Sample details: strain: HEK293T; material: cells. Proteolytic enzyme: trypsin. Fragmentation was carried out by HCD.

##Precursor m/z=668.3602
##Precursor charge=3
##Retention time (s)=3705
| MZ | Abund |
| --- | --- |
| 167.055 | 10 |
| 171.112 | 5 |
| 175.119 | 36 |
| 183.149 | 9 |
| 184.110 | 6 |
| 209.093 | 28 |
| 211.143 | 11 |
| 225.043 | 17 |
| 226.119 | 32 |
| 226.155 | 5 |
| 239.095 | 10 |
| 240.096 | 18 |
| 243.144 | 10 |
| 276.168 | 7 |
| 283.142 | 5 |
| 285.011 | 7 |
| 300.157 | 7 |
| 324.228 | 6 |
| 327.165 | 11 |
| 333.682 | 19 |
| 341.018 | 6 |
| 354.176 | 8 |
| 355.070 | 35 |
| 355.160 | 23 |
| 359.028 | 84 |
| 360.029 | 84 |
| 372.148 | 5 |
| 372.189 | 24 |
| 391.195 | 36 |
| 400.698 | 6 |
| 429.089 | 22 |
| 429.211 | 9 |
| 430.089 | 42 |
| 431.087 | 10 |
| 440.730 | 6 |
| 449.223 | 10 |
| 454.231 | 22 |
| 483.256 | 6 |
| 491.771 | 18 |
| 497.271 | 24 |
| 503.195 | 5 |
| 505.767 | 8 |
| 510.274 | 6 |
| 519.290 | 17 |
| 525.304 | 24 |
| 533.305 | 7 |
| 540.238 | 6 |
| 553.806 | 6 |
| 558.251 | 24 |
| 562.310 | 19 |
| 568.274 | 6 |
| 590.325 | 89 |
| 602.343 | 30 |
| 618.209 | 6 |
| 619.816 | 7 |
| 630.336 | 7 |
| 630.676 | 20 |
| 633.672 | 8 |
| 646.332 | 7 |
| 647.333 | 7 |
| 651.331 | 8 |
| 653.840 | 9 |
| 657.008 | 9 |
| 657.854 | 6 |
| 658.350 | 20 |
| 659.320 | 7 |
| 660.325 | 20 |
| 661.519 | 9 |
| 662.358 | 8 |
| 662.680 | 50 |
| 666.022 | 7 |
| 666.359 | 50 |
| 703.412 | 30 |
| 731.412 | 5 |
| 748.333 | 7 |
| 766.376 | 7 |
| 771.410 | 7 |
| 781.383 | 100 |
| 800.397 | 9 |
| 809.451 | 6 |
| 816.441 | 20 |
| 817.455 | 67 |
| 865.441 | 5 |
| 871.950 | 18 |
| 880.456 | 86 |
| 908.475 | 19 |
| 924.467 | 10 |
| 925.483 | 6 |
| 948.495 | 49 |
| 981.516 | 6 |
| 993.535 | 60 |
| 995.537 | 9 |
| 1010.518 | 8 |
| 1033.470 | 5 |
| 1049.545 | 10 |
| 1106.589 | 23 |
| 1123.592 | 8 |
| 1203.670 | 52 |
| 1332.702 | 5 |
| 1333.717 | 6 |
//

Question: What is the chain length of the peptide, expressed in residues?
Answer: It has 17 residues.

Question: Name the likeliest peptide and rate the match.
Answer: {"NKEGNKEPILVDFKTDR": "almost certain"}

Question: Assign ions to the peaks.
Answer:
- 175.119: y1
- 183.149: int PI-CO
- 211.143: int PI
- 226.119: b2-NH3
- 243.144: b2
- 324.228: int PIL
- 327.165: b6-H2O(2+)
- 333.682: y5(2+)
- 354.176: b3-H2O
- 355.160: b3-NH3
- 372.189: b3
- 391.195: y3
- 400.698: b7(2+)
- 429.211: b4
- 440.730: y7(2+)
- 449.223: b8(2+)
- 497.271: y8(2+)
- 505.767: b9(2+)
- 519.290: y4
- 553.806: y9(2+)
- 562.310: b10(2+)
- 602.343: y10(2+)
- 657.854: y11-H2O(2+)
- 658.350: y11-NH3(2+)
- 662.358: p-H2O(3+)
- 662.680: p-NH3(3+)
- 666.359: y5
- 781.383: y6
- 800.397: b7
- 816.441: y14(2+)
- 871.950: y15-H2O(2+)
- 880.456: y7
- 993.535: y8
- 1010.518: b9
- 1106.589: b10-NH3
- 1123.592: b10
- 1203.670: y10
- 1332.702: y11
- 1333.717: y11 isotope

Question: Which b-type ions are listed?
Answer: b2, b3, b4, b7, b8, b9 and b10.